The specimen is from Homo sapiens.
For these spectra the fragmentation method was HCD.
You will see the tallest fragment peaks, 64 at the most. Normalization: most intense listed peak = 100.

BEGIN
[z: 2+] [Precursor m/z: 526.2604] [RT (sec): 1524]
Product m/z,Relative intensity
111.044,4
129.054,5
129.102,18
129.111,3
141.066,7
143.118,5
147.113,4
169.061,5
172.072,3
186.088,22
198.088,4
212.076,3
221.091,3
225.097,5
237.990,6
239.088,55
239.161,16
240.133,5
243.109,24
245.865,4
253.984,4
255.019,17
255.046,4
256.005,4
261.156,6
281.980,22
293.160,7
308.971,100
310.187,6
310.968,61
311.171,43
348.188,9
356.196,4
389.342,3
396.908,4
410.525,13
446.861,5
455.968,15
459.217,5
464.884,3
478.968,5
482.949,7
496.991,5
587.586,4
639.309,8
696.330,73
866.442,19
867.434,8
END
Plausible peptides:
1. ANGIGYQSNK (near certain, 99%)
Molecular formula: C44H70N14O16
Calculated mass: 1050.5094 Da
Precursor mass error: -3.0 ppm
Cleavages seen: 7 of 9
From protein: Chondroitin sulfate N-acetylgalactosaminyltransferase 2 (CSGALNACT2, Q8N6G5)
Residues: 104-113
Protein's organism: Homo sapiens
Precursor neutral mass: 1050.506 Da
Identified fragments:
147.113  y1
261.156  y2
348.188  y3
639.309  y5
696.330  y6
866.442  y8
186.088  b2
243.109  b3
356.196  b4
129.102  y1-H2O
459.217  y4-NH3
169.061  b2-NH3
225.097  b3-H2O